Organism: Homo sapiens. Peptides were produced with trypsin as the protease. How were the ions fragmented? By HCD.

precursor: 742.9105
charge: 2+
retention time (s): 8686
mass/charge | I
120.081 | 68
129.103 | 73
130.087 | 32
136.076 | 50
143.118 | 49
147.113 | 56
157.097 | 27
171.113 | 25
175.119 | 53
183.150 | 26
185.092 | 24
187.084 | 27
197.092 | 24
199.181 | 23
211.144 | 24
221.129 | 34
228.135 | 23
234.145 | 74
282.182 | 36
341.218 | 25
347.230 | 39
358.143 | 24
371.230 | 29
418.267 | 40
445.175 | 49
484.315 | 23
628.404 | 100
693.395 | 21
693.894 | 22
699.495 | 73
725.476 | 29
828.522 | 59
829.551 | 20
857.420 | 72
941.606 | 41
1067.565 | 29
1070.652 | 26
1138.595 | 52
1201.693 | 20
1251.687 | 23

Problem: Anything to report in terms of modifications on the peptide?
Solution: Yes; acetylation on the N-terminus.

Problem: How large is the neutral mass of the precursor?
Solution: 1483.806 Da, i.e. (m/z − 1.00728) × 2.

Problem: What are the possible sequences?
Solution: [Acetyl]-GSPMEISLPIALSK
Certainty: 0.90

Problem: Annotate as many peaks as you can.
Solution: y1-H2O+ at 129.103; y1-NH3+ at 130.087; y1+ at 147.113; SP-CO internal at 157.097; LP-CO internal at 183.150; SP internal at 185.092; LP internal at 211.144; y2+ at 234.145; PIA internal at 282.182; y3+ at 347.230; PME internal at 358.143; y4+ at 418.267; SPME internal at 445.175; y6+ at 628.404; y13++ at 693.395; y13++ 13C at 693.894; y8+ at 828.522; b8+ at 857.420; y9+ at 941.606; b10+ at 1067.565; y10+ at 1070.652; b11+ at 1138.595; y11+ at 1201.693; b12+ at 1251.687

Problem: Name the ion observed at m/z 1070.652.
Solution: m/z 1070.652: y10+, the last 10 residues (EISLPIALSK), charge 1+.

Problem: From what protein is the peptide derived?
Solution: Leukotriene A-4 hydrolase (LTA4H, P09960), residues 84 to 97.